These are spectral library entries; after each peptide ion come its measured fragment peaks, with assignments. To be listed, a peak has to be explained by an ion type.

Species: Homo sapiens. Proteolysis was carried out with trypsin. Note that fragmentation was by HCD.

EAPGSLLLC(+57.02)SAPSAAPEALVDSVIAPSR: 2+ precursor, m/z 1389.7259
155.08, 11 int. PG
175.12, 23 y1
185.13, 7 int. AL
201.12, 8 int. SL
224.10, 19 int. PGS-18
226.12, 10 int. APG
227.18, 7 int. LL
242.11, 27 int. PGS
342.18, 9 y3-17
355.20, 34 int. PGSL
359.20, 51 y3
424.18, 9 b5-18
430.24, 41 y4
442.19, 8 b5
468.28, 49 int. PGSLL
537.26, 21 b6-18
543.33, 16 y5
555.28, 11 b6
581.37, 30 int. PGSLLL
650.35, 24 b7-18
668.36, 23 b7
729.42, 75 y7
763.44, 11 b8-18
781.45, 17 b8
844.45, 16 y8
941.48, 8 b9
943.52, 12 y9
1099.54, 9 b11
1127.64, 13 y11
1353.74, 56 y13
1424.78, 24 y14
1495.80, 8 y15
1582.83, 7 y16
1679.90, 100 y17
1750.93, 15 y18
1837.97, 16 y19
1998.00, 14 y20
ID confidence: 0.99